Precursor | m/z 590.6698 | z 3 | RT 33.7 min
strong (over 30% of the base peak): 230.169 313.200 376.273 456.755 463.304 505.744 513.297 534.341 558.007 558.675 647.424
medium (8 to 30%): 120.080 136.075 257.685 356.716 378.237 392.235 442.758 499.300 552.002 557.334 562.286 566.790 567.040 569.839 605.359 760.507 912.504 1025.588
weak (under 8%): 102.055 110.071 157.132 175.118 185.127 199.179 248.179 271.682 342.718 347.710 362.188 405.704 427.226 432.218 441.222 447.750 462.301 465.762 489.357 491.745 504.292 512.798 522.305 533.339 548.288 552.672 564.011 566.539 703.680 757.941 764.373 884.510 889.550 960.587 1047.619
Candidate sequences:
#1 [TMT6plex]-RGVT[Phospho]SAELLASK[TMT6plex]: 0.98
Modifications: a TMT 6/10/11-plex tag on the N-terminus, phosphorylation on T4 and a TMT 6/10/11-plex tag on K12
Chemical formula: C68[13C]8H135N18[15N]2O25P
Calculated mass: 1768.9854 Da
Precursor mass error: +1.2 ppm
Share of listed intensity explained: 73%
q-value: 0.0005
Source protein: Epiplakin isoform X1 (eppk1, A0AC58HX54)
Species: Danio rerio
Residues whose order the peaks leave open: R1-V3
Peak annotations: 102.055 is immonium E, 157.132 is int(LA-CO), 185.127 is int(LA), 230.169 is tag ion, 271.682 is b3++, 313.200 is b4-H3PO4++, 356.716 is b5-H3PO4++, 362.188 is b4++, 376.273 is y1+, 392.235 is b6-H3PO4++, 405.704 is b5++, 432.218 is b6-H2O++, 441.222 is b6++, 456.755 is b7-H3PO4++, 463.304 is y2+, 505.744 is b7++, 513.297 is b8-H3PO4++, 534.341 is y3+, 558.007 is parent-H3PO4+++, 562.286 is b8++, 569.839 is b9-H3PO4++, 605.359 is b10-H3PO4++, 647.424 is y4+, 760.507 is y5+, 889.550 is y6+, 912.504 is b7-H3PO4+, 960.587 is y7+, 1025.588 is b8-H3PO4+, 1047.619 is y8+

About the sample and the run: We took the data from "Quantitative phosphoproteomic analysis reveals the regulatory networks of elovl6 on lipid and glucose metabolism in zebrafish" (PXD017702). Origin (species): Danio rerio. Sample details: material: liver; extract: IMAC phosphopeptide enrichment; tmt mix: wild type and elovl6 knockout livers. Proteins were digested with trypsin. Instrument used: Q Exactive Plus. Fragmentation used: HCD.